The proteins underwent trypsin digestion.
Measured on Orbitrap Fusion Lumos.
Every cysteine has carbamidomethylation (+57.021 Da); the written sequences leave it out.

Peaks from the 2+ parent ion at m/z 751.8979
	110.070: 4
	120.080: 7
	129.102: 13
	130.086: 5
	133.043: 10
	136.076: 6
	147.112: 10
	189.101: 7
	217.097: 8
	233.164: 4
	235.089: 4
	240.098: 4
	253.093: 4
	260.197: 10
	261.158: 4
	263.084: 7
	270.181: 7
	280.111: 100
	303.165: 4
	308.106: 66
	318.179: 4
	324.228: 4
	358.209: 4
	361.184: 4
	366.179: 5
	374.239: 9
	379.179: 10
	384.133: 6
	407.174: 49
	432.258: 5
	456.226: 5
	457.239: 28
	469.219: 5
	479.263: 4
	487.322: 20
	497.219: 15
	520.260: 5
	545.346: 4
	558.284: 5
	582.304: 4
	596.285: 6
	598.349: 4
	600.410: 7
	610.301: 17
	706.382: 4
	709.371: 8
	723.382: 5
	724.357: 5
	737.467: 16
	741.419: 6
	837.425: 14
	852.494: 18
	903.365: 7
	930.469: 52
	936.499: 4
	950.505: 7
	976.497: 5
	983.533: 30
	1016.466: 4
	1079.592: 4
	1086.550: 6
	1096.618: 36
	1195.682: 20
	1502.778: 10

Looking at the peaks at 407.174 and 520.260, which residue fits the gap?
Observed difference: 113.086. Matching residue: leucine or isoleucine (L/I). Residue mass: 113.084.

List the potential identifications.
CFVLMDHILNLK (firm, 99%)

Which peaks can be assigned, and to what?
- imm. H, 110.070
- imm. F, 120.080
- y1-18, 129.102
- y1-17, 130.086
- a1, 133.043
- y1, 147.112
- internal DH, 253.093
- y2, 260.197
- a2, 280.111
- b2, 308.106
- internal DHI, 366.179
- y3, 374.239
- a3, 379.179
- internal MDH, 384.133
- b3, 407.174
- internal DHIL, 479.263
- y4, 487.322
- internal LMDH, 497.219
- b4, 520.260
- y10^2, 598.349
- y5, 600.410
- y6, 737.467
- y7, 852.494
- y8, 983.533
- b8, 1016.466
- y9-17, 1079.592
- y9, 1096.618
- y10, 1195.682
- precursor, 1502.778

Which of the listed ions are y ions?
y1, y2, y3, y4, y5, y6, y7, y8, y9 and y10.

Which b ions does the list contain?
b2, b3, b4 and b8.